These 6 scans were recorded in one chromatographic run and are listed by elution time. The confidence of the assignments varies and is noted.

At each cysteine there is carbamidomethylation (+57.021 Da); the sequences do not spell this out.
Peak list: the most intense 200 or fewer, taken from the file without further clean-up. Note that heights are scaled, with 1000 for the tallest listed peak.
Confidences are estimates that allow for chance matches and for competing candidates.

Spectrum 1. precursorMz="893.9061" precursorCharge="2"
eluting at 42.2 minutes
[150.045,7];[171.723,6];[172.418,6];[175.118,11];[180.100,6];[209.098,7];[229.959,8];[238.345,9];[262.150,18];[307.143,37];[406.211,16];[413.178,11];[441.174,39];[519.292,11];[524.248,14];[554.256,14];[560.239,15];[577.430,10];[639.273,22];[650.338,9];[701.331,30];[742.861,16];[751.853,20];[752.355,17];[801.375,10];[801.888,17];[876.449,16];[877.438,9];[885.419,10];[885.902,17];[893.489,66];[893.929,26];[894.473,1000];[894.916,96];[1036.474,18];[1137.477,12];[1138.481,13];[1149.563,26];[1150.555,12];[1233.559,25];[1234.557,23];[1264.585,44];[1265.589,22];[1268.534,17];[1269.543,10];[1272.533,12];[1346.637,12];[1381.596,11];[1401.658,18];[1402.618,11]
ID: SSEHINEGET(-18.01)AMLVCK - 20%; SSEHINE(-18.01)GETAMLVCK - 10%; SSEHINEGE(-18.01)TAMLVCK - 10%; none of these - 60%
Localization is not certain.
Peak labels under the best match:
- 307.143: y2
- 406.211: y3
- 519.292: y4
- 650.338: y5
- 1233.559: y11
- 1346.637: y12
- 441.174: b4
- 554.256: b5
- 1137.477: b11
- 1268.534: b12
- 1381.596: b13
- 560.239: b11-H2O^2+
- 413.178: a4
- 1138.481: b11 isotope
- 1234.557: y11 isotope
- 1269.543: b12 isotope

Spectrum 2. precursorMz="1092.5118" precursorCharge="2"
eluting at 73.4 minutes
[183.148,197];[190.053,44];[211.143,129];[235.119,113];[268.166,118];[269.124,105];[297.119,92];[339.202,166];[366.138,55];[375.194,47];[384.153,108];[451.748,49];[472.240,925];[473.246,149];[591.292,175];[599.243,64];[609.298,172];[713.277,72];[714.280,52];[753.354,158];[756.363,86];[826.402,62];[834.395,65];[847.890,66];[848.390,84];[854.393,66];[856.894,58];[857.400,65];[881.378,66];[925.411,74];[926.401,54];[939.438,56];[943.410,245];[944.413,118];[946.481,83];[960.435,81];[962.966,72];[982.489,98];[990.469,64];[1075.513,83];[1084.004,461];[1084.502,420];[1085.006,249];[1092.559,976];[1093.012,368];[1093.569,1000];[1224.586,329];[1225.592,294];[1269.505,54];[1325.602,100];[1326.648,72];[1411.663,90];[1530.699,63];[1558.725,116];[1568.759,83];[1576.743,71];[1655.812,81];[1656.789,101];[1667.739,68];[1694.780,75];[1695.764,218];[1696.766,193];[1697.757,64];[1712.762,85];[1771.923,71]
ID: QGGASQSDKTPEELFHPLGAD - 90%
Peak labels:
- 472.240: y5
- 609.298: y6
- 756.363: y7
- 1224.586: y11
- 1568.759: y14
- 1655.812: y15
- 960.435: b10
- 1712.762: b16
- 856.894: b16^2+
- 990.469: b19^2+
- 591.292: y6-H2O
- 297.119: b4-NH3
- 384.153: b5-NH3
- 599.243: b7-NH3
- 713.277: b8-H2O
- 943.410: b10-NH3
- 1694.780: b16-H2O
- 1695.764: b16-NH3
- 847.890: b16-H2O^2+
- 848.390: b16-NH3^2+
- 1084.004: p-NH3^2+
- 183.148: internal-PL-CO
- 211.143: internal-PL
- 235.119: internal-HP
- 268.166: internal-PLG
- 339.202: internal-PLGA
- 753.354: internal-PEELFH
- 473.246: y5 isotope
- 714.280: b8-H2O isotope
- 857.400: b16^2+ isotope
- 944.413: b10-NH3 isotope
- 1084.502: p-NH3^2+ isotope
- 1085.006: p-NH3^2+ 2nd isotope
- 1225.592: y11 isotope
- 1696.766: b16-NH3 isotope
- 1697.757: b16-NH3 2nd isotope

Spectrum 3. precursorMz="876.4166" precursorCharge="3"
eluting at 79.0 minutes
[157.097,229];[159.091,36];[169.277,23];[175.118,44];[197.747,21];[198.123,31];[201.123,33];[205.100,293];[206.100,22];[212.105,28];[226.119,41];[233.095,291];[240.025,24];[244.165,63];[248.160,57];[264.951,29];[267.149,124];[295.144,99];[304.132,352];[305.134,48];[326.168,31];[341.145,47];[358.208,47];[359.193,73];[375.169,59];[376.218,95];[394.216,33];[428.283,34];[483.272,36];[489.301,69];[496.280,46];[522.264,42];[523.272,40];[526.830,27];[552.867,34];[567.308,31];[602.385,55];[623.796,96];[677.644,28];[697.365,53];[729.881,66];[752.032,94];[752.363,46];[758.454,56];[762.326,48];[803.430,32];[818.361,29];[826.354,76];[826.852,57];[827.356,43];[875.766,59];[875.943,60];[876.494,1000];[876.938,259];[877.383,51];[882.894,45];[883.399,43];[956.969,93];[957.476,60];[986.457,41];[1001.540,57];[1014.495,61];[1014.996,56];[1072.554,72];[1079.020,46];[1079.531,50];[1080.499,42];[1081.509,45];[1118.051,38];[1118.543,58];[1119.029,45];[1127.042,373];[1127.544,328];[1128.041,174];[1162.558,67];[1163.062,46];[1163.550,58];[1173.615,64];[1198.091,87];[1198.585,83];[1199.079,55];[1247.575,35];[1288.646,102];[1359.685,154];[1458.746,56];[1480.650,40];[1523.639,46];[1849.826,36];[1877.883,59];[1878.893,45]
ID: no peptide assigned

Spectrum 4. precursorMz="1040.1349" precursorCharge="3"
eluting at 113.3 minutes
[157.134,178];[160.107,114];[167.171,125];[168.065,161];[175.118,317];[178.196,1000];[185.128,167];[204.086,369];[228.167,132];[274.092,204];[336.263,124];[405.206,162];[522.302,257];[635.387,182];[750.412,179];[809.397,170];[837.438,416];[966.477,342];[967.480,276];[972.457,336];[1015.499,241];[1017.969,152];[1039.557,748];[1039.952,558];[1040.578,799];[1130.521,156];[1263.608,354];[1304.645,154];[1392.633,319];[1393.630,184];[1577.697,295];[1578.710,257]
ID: ALVLDCHYPEDEVGQED(-18.01)EAESDIFSIR - 25%; ALVLDCHYPEDEVGQE(-18.01)DEAESDIFSIR - 5%; ALVLDCHYPEDEVGQEDE(-18.01)AESDIFSIR - 5%; none of these - 65%
Localization is not certain.
Peak labels under the best match:
- 175.118: y1
- 522.302: y4
- 635.387: y5
- 750.412: y6
- 837.438: y7
- 966.477: y8
- 1392.633: y12
- 1577.697: y14
- 185.128: b2
- 809.397: b7
- 405.206: b7^2+
- 972.457: b8
- 157.134: a2
- 967.480: y8 isotope
- 1393.630: y12 isotope
- 1578.710: y14 isotope

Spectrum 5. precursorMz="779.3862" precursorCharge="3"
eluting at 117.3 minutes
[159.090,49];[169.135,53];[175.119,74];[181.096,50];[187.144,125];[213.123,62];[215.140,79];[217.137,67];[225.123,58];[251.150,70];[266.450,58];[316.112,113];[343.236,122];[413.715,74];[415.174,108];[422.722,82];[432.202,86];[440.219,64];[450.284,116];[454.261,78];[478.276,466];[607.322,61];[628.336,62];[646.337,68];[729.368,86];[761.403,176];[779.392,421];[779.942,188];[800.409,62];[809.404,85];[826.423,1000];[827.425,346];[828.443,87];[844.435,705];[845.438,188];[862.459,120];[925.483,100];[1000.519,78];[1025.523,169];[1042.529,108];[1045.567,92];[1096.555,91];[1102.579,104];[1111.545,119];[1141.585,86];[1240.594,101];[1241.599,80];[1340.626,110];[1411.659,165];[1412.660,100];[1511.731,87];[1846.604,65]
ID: HLGGIPWTYAEDAVPT(-18.01)LTPCR - 80%; HLGGIPWTYAEDAVPTLT(-18.01)PCR - 10%
Localization is not certain.
Peak labels under the best match:
- 175.119: y1
- 432.202: y3
- 646.337: y5
- 729.368: y6
- 826.423: y7
- 413.715: y7^2+
- 925.483: y8
- 1111.545: y10
- 1240.594: y11
- 251.150: b2
- 478.276: b5
- 761.403: b7
- 862.459: b8
- 1025.523: b9
- 1096.555: b10
- 1340.626: b12
- 1411.659: b13
- 415.174: y3-NH3
- 809.404: y7-NH3
- 844.435: b8-H2O
- 422.722: b8-H2O^2+
- 450.284: a5
- 181.096: internal-PT(-18.01)
- 187.144: internal-LT-CO
- 215.140: internal-LT
- 316.112: internal-AED
- 159.090: W immonium
- 827.425: y7 isotope
- 845.438: b8-H2O isotope
- 1241.599: y11 isotope
- 1412.660: b13 isotope

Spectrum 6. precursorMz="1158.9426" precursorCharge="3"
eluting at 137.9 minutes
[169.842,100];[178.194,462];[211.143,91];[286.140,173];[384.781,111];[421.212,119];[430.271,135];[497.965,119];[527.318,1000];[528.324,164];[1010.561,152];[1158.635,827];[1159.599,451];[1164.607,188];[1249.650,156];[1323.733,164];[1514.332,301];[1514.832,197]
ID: N(+0.98)GIYPLTAFGLPRPQQPQQEEVTSPVVPPSVK - 40%; NGIYPLTAFGLPRPQ(+0.98)QPQQEEVTSPVVPPSVK - 5%; none of these - 55%
Localization is not certain.
Peak labels under the best match:
- 430.271: y4
- 527.318: y5
- 286.140: b3
- 528.324: y5 isotope

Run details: organism=Homo sapiens. Sample details: material: retinal pigment epithelium, organelle-enriched fraction; clinical group: no AMD (Minnesota Grading System stage 1). The protease here was trypsin. Instrument used: Orbitrap Fusion Lumos.